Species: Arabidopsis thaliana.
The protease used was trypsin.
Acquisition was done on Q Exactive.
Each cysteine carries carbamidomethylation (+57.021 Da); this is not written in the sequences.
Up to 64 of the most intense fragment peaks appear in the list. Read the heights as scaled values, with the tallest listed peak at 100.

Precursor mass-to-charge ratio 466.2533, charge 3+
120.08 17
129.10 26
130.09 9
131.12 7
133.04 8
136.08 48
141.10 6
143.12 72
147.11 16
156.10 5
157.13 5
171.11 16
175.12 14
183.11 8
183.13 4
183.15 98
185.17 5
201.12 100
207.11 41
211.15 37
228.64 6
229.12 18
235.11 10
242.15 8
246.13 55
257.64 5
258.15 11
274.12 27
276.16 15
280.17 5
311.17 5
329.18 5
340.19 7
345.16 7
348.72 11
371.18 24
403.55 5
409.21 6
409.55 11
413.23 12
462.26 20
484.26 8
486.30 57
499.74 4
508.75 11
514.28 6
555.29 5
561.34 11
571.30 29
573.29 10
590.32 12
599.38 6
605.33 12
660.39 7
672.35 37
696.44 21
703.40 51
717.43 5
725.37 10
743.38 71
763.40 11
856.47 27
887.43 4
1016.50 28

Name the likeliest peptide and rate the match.
GIPICIATGTHTR, probability 99%

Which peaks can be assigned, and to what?
y1+ = 175.12, y3+ = 413.23, y4+ = 514.28, y4++ = 257.64, y5+ = 571.30, y6+ = 672.35, y7+ = 743.38, y8+ = 856.47, y9+ = 1016.50, y9++ = 508.75, y11+++ = 409.55, b2+ = 171.11, y7-H2O+ = 725.37, a2+ = 143.12, int CIA = 345.16, int PIC = 371.18, int IPIC = 484.26, Imm-C(cam) = 133.04